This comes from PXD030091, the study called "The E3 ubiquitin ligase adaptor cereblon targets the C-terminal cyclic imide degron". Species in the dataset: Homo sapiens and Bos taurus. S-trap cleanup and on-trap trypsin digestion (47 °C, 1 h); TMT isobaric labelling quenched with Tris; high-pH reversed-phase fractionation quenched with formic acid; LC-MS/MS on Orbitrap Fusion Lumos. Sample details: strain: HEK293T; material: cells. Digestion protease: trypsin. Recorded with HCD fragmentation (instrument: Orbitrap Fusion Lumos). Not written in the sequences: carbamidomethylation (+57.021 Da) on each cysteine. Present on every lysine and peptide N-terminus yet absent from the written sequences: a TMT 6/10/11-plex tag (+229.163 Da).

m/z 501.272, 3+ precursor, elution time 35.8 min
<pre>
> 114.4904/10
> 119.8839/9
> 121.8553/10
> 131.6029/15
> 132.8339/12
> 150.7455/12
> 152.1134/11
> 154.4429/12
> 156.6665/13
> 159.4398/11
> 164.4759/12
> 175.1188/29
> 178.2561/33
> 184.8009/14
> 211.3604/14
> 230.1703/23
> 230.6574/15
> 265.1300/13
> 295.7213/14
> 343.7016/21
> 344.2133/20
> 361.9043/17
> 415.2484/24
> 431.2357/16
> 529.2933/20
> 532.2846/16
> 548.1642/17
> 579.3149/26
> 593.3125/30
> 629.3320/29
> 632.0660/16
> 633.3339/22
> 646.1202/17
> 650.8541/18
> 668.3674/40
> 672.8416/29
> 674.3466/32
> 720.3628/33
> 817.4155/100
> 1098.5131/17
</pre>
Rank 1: NANRPSTSQAAR 0.99
Modifications: only the fixed ones
Formula: C57[13C]4H105N22[15N]O21
Matched intensity: 42%
Bond coverage: 9 of 11
Observed mass: 1500.794 Da
Residues the ladder does not order: S8-Q9
Peak assignments:
mz,ion
175.12,y1+
230.17,intact tag
344.21,b1+
415.25,b2+
529.29,b3+
532.28,y5+
593.31,b9++
633.33,y6+
668.37,b4-NH3+
720.36,y7+
817.42,y8+